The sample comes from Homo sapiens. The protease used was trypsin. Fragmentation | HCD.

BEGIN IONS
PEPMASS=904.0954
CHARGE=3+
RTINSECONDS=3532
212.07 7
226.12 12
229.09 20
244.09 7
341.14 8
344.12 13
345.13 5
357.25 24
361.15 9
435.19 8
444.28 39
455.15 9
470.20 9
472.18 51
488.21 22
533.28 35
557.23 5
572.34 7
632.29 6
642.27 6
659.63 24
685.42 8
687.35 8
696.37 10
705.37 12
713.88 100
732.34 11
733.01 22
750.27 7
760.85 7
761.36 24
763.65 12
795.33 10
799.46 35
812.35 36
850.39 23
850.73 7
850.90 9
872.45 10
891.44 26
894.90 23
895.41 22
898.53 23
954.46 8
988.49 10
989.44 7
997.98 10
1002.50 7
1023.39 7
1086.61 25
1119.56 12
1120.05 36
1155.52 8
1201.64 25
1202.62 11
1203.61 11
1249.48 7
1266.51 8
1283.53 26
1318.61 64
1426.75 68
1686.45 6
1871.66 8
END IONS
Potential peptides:
- NNDQPQSANANEPQDSTVNLQSPLK at M+1 (fairly confident)
Modifications: none
Bond coverage: 12 of 24
Protein match: Zinc finger E-box-binding homeobox 1 (ZEB1, P37275)
Position in protein: 658-682
Taxon: Homo sapiens
Order not shown by the fragments: P5-E12, P13-Q14, S16-T17, P23-K25
Annotation:
  212.07 b2-NH3
  226.12 int. QP
  229.09 b2
  244.09 int. DQ
  341.14 int. DQP
  344.12 b3
  357.25 y3
  444.28 y4
  455.15 b4-NH3
  472.18 b4
  572.34 y5
  685.42 y6
  705.37 y13-NH3++
  713.88 y13++
  799.46 y7
  898.53 y8
  1086.61 y10
  1119.56 y21++
  1120.05 y21++ isotope
  1201.64 y11
  1266.51 b12-NH3
  1283.53 b12
  1426.75 y13